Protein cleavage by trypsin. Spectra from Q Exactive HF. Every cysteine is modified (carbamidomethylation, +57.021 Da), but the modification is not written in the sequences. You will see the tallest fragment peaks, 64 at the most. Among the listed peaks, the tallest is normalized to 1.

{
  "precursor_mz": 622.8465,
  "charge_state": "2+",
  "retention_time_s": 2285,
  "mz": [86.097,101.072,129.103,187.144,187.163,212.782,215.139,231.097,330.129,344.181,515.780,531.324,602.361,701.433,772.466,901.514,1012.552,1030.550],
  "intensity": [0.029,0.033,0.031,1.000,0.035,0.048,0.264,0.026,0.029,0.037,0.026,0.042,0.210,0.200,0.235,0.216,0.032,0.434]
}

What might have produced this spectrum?
1. TIEEAVAIRDK - 0.99

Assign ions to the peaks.
86.097: Imm-L/I | 129.103: y1-H2O | 187.144: a2 | 215.139: b2 | 330.129: EEA internal | 344.181: b3 | 515.780: y9++ | 531.324: y4 | 602.361: y5 | 701.433: y6 | 772.466: y7 | 901.514: y8 | 1030.550: y9

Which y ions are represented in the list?
y4, y5, y6, y7, y8 and y9.